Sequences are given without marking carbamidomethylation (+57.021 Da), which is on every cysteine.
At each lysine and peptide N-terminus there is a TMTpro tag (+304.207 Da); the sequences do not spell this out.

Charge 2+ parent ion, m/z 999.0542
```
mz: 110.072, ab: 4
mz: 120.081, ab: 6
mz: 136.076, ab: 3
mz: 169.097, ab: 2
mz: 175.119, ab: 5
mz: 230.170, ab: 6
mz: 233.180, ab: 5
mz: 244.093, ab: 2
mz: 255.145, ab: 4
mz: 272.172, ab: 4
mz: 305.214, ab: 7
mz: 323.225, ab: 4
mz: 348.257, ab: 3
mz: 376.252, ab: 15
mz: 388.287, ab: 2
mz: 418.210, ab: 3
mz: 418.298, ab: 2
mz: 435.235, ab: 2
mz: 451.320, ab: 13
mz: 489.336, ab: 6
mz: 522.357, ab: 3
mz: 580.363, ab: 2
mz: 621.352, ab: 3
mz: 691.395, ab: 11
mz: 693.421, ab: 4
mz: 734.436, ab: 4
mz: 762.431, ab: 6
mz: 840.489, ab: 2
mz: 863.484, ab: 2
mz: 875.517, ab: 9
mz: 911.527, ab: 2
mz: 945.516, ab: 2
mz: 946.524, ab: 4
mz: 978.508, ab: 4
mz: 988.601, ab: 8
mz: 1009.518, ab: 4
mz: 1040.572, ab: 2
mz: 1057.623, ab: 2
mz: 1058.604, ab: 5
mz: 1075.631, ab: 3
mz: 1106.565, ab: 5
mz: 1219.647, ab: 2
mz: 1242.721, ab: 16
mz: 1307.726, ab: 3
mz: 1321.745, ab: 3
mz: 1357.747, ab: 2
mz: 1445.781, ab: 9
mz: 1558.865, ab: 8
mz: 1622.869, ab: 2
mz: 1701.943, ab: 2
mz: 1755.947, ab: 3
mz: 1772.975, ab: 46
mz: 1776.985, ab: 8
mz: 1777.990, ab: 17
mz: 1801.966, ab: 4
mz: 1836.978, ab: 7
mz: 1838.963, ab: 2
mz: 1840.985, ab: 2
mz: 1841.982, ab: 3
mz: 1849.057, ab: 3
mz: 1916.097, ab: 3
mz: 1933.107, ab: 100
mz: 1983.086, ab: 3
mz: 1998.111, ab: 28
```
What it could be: {"ALSDALISLQM(ox)VYPR": "99%"}
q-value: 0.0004 | Source protein: Nck-associated protein 1 (NCKAP1, A0A9F5IF59) | Protein positions: 167-181 | Species: Python bivittatus | Order not fixed by the main ion series: S3-D4, L9-V12
Peak assignments: y11-CH4SO+ = 1242.72; b1+ = 376.25; b4+ = 691.40; b6+ = 875.52; b7+ = 988.60; intact tag = 305.21; b5+ = 762.43; b2+ = 489.34; y9-CH4SO+ = 1058.60; y1+ = 175.12; y2+ = 272.17; a5+ = 734.44; y2-NH3+ = 255.15; y8+ = 1009.52; b8+ = 1075.63; a1+ = 348.26; imm. Y = 136.08; y3-NH3+ = 418.21; y12-CH4SO+ = 1357.75; y8-CH4SO+ = 945.52; y3+ = 435.24; b8-H2O+ = 1057.62

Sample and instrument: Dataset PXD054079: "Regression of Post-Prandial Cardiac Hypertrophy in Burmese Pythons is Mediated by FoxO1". organism=Python bivittatus. The proteins were cleaved with trypsin. The mass spectrometer used for acquisition was Q Exactive HF-X. Fragments with a clear isotope pattern were recalculated as singly charged ions.